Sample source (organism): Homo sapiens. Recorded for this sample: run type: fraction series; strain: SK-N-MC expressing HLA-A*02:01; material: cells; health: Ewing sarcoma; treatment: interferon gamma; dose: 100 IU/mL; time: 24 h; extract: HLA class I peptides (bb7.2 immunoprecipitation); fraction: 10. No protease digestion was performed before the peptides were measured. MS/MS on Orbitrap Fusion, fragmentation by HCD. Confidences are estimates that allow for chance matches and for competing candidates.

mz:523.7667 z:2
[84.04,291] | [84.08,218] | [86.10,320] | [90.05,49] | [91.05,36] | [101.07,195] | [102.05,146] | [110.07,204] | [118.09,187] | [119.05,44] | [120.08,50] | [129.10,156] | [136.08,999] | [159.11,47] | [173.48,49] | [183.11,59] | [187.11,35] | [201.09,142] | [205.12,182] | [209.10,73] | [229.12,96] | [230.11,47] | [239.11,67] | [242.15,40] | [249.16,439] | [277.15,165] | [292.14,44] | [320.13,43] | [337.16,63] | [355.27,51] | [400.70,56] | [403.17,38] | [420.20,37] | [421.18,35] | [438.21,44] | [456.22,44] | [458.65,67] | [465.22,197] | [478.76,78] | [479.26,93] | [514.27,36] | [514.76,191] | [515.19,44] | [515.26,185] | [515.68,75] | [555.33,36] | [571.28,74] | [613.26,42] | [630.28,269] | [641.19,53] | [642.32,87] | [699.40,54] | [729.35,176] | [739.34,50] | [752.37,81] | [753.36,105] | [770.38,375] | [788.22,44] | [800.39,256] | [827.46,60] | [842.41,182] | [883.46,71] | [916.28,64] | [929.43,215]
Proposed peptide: YLQAHTQSV
Assignment confidence: 99%
Theoretical neutral mass: 1045.5193 Da
Error: -0.4 ppm
Matched intensity: 59%
Bonds covered: 6 of 8
Source protein: ETS domain-containing transcription factor ERF (ERF, P50548)
Position in protein: 313-321
Species: Homo sapiens
Order not fixed by the main ion series: H5-Q7
Peaks accounted for: immonium Q-NH3 at 84.04, immonium L/I at 86.10, immonium Q at 101.07, immonium H at 110.07, y1 at 118.09, immonium Y at 136.08, y2-H2O at 187.11, y2 at 205.12, internal-AH at 209.10, internal-TQ at 230.11, internal-HT at 239.11, internal-LQ at 242.15, a2 at 249.16, b2 at 277.15, internal-QAH at 337.16, internal-QAHT at 438.21, b8-H2O^2+ at 456.22, b8^2+ at 465.22, prec-H2O^2+ at 514.76, y5 at 571.28, y6 at 642.32, y7-H2O at 752.37, y7-NH3 at 753.36, y7 at 770.38, b7 at 842.41, y8 at 883.46